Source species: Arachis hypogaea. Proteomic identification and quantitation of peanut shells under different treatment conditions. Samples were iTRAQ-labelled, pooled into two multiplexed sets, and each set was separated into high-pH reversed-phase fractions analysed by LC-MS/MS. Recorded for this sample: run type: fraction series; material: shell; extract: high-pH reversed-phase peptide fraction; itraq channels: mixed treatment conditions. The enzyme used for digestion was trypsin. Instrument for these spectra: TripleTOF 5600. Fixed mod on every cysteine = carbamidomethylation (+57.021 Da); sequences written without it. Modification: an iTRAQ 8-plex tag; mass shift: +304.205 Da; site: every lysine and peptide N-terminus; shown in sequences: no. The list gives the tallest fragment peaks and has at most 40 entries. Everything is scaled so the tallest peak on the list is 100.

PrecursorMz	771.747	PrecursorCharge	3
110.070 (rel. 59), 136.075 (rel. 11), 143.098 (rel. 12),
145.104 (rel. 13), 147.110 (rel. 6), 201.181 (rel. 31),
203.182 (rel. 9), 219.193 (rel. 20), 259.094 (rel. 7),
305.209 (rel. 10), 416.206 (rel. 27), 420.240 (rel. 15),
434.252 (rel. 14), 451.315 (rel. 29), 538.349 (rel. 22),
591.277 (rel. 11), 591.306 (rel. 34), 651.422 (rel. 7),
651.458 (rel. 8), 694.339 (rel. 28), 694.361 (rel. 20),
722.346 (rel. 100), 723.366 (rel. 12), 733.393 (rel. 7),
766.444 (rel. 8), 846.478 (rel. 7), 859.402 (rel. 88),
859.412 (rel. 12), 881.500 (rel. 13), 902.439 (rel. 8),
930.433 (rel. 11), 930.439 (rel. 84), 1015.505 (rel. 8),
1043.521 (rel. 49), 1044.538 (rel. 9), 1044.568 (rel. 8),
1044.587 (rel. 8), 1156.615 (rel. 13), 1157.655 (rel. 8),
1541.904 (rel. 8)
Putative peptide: DNGMHALIIYDDLSK
Estimated confidence: 0.99
Modifications: only the fixed ones; Elemental formula: C88[13C]14H165N25[15N]2O31S; Theoretical neutral mass: 2312.2296 Da; Intensity explained: 64%; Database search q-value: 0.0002; Taxon: Arachis hypogaea
Labelled peaks: 451.315 y1, 538.349 y2, 651.422 y3, 881.500 y5, 1044.538 y6, 1157.655 y7, 420.240 b1, 591.306 b3, 722.346 b4, 859.402 b5, 930.439 b6, 1043.521 b7, 1156.615 b8, 902.439 a6, 110.070 imm(H), 136.075 imm(Y)